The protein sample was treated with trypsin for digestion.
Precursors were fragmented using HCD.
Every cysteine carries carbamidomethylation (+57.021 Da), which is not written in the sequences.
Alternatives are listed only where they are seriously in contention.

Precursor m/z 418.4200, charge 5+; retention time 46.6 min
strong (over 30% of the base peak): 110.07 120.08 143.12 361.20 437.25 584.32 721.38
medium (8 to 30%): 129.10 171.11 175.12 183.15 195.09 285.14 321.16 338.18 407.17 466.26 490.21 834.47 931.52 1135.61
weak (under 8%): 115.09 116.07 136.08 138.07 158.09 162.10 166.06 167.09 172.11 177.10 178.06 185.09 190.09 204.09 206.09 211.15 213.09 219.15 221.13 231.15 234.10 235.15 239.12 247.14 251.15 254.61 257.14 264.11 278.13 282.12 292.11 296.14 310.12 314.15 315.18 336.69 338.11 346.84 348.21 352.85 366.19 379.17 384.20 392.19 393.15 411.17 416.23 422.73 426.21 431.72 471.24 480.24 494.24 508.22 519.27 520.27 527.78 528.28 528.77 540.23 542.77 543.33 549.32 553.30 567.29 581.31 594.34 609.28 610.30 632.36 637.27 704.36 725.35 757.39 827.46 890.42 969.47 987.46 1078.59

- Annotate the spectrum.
  175.12 -> y1+ | 338.18 -> y2+ | 437.25 -> y3+ | 584.32 -> y4+ | 721.38 -> y5+ | 361.20 -> y5++ | 834.47 -> y6+ | 931.52 -> y7+ | 466.26 -> y7++ | 1078.59 -> y8+ | 1135.61 -> y9+ | 632.36 -> y10++ | 171.11 -> b2+ | 158.09 -> y1-NH3+ | 321.16 -> y2-NH3+ | 567.29 -> y4-NH3+ | 704.36 -> y5-NH3+ | 143.12 -> a2+ | 167.09 -> GH-CO internal | 183.15 -> PI-CO internal | 185.09 -> PD-CO internal | 195.09 -> GH internal | 211.15 -> PI internal | 213.09 -> PD internal | 219.15 -> FV-CO internal | 239.12 -> HT internal | 247.14 -> FV internal | 251.15 -> IH internal | 257.14 -> HF-CO internal | 278.13 -> GHT-H2O internal | 285.14 -> HF internal | 296.14 -> GHT internal | 310.12 -> DGH internal | 348.21 -> PIH internal | 384.20 -> HFV internal | 407.17 -> PDGH internal | 411.17 -> DGHT internal | 508.22 -> PDGHT internal | 594.34 -> PIHFV internal | 110.07 -> H immonium | 120.08 -> F immonium | 136.08 -> Y immonium

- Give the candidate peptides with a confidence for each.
  1) AVPDGHTFKGFPIHFVYR	fairly high, 90%

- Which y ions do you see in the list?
  y1, y2, y3, y4, y5, y6, y7, y8, y9 and y10.

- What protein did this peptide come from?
  Centrosomal protein of 76 kDa (CEP76, Q8TAP6), residues 586 to 603.